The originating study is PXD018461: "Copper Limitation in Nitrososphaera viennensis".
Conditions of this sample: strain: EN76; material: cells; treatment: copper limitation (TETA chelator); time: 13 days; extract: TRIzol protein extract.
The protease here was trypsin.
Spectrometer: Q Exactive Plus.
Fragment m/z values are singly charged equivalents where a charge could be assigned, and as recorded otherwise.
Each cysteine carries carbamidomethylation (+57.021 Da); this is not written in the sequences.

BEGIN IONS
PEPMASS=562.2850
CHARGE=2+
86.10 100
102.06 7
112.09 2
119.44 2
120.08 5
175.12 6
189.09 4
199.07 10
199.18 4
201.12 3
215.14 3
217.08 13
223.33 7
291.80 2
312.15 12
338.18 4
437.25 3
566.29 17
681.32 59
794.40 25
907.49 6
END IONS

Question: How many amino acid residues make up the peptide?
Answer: The peptide has 9 residues.

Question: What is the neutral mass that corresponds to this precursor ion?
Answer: The value is 1122.555 Da, the product of (m/z − 1.00728) and 2.

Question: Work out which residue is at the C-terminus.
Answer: R, arginine.

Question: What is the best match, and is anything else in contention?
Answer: ESLLDEVYR 0.99

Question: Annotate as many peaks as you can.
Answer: imm. L/I (86.10), a1 (102.06), imm. R-NH3 (112.09), y1 (175.12), a2 (189.09), b2-H2O (199.07), internal-SL (201.12), b2 (217.08), b3-H2O (312.15), y2 (338.18), y3 (437.25), y4 (566.29), y5 (681.32), y6 (794.40), y7 (907.49)